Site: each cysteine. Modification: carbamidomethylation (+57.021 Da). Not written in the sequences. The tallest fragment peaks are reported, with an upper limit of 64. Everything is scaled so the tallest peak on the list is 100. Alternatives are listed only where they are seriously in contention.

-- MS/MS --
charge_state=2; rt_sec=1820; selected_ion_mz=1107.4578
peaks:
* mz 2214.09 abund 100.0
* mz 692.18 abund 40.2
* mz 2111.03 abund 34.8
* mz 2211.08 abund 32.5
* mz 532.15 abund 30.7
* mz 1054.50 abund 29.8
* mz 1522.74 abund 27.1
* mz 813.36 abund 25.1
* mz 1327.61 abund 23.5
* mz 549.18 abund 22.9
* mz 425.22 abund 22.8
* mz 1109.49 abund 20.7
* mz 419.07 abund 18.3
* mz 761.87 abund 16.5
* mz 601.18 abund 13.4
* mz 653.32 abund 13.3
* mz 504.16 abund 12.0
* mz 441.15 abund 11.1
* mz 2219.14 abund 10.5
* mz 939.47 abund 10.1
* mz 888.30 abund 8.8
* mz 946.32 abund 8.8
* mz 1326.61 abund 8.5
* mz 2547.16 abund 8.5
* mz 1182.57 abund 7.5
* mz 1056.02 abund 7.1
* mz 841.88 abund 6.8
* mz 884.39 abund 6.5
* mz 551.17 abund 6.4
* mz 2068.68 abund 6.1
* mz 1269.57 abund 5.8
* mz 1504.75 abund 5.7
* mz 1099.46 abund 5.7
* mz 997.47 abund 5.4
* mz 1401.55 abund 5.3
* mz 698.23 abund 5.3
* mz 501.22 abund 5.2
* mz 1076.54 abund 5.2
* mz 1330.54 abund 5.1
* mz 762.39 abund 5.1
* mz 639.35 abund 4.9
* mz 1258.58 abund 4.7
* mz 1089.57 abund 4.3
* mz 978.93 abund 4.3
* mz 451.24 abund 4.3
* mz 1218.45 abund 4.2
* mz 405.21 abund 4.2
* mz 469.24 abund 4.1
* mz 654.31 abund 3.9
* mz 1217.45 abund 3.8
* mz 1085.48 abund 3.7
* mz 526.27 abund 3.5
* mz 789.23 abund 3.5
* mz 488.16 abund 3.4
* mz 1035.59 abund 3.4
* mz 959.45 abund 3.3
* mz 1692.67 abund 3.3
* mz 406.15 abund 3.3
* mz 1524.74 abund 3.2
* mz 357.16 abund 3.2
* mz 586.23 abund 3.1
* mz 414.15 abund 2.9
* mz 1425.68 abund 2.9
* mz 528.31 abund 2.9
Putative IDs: none found

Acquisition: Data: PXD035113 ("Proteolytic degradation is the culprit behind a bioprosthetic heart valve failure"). The sample was prepared from Homo sapiens. Proteolytic enzyme: trypsin. The data come from maXis.